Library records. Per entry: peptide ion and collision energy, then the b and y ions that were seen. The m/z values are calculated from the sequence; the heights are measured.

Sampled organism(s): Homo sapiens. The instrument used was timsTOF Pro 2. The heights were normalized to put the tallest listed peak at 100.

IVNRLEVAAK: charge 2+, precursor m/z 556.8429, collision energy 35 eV
289.187 48 y3
483.304 56 b4
596.388 51 b5
725.430 100 b6
824.499 63 b7
895.536 64 b8
900.526 21 y8
966.573 44 b9
999.595 78 y9

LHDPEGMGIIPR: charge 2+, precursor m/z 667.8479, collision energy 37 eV
251.150 31 b2
272.172 23 y2
366.177 35 b3
498.340 23 y4
555.361 15 y5
592.273 21 b5
649.294 9 b6
686.402 20 y6
743.423 30 y7
780.334 19 b7
837.356 10 b8
872.466 5 y8
969.519 100 y9
1084.546 39 y10
1221.604 12 y11

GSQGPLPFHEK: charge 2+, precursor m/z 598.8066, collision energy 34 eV
276.155 38 y2
330.141 33 b4
413.214 82 y3
540.278 29 b6
560.283 44 y4
657.336 100 y5
770.420 45 y6
784.399 29 b8
867.472 28 y7
921.458 31 b9
924.494 39 y8
1052.552 13 y9

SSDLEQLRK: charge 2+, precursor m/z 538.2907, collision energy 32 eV
290.098 49 b3
303.214 60 y2
403.182 60 b4
416.298 48 y3
544.357 52 y4
660.284 85 b6
673.399 91 y5
786.483 73 y6
901.510 100 y7
988.542 29 y8

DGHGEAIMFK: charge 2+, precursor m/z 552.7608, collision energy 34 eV
310.115 45 b3
367.136 31 b4
425.222 26 y3
496.179 37 b5
538.306 34 y4
567.216 100 b6
609.343 65 y5
680.300 37 b7
738.385 47 y6
795.407 31 y7
811.340 68 b8
958.409 37 b9

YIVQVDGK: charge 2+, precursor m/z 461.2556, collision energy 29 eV
277.155 26 b2
319.161 35 y3
376.223 25 b3
418.230 35 y4
546.288 42 y5
603.350 20 b5
645.357 100 y6
718.377 17 b6
758.441 10 y7
775.398 8 b7

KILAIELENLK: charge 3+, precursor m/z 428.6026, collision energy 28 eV
355.270 100 b3
426.307 74 b4
503.282 17 y4
539.392 23 b5
616.366 76 y5
668.434 46 b6
745.409 50 y6